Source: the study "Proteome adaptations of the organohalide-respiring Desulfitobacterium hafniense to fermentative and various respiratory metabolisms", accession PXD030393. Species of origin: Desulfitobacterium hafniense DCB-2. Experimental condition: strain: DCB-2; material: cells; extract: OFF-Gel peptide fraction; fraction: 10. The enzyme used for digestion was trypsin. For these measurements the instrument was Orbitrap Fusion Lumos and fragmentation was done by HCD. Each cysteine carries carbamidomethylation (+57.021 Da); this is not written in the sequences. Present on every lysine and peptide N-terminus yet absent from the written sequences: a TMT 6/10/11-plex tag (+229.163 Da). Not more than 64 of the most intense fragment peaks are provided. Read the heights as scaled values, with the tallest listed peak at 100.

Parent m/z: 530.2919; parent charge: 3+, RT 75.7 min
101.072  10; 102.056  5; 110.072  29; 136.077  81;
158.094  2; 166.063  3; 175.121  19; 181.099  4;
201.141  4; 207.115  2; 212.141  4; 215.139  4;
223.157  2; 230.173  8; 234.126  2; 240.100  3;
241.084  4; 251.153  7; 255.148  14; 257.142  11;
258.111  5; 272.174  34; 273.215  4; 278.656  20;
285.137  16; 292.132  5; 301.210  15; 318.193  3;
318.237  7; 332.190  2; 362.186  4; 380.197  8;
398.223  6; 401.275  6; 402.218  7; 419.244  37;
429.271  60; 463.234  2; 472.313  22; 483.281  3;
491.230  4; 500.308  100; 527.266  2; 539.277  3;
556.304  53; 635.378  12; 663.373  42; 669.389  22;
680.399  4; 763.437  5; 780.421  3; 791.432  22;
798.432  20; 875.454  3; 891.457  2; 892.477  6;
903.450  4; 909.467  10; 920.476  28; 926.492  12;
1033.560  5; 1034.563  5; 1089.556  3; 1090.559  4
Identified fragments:
175.121: y1 +R
272.174: y2 +P
419.244: y3 +F
556.304: y4 +H
278.656: y4^2
669.389: y5 +I
798.432: y6 +E
926.492: y7 +Q
1089.556: y8 +Y
301.210: b1 +A
429.271: b2 +Q
500.308: b3 +A
663.373: b4 +Y
791.432: b5 +Q
920.476: b6 +E
1033.560: b7 +I
158.094: y1-NH3
255.148: y2-NH3
402.218: y3-NH3
539.277: y4-NH3
780.421: y6-H2O
909.467: y7-NH3
483.281: b3-NH3
903.450: b6-NH3
273.215: a1
401.275: a2
472.313: a3
635.378: a4
763.437: a5
892.477: a6
223.157: int. IH-CO
240.100: int. QE-H2O
251.153: int. IH
257.142: int. HF-CO
258.111: int. QE
285.137: int. HF
292.132: int. YQ
362.186: int. EIH-H2O
380.197: int. EIH
398.223: int. IHF
491.230: int. QAYQ
527.266: int. EIHF
101.072: imm Q
102.056: imm E
110.072: imm H
136.077: imm Y
230.173: intact tag
1034.563: b7 isotope
1090.559: y8 isotope
Ranked matches: {"AQAYQEIHFPR": "99%"}
PTMs: only the fixed ones
Precursor mass error: +11.2 ppm
Backbone bonds with an ion: 10 of 10
Protein: ATP-dependent DNA helicase RecG (Dhaf_3834, B8FS62)
Observed mass: 1587.854 Da
Order not shown by the fragments: none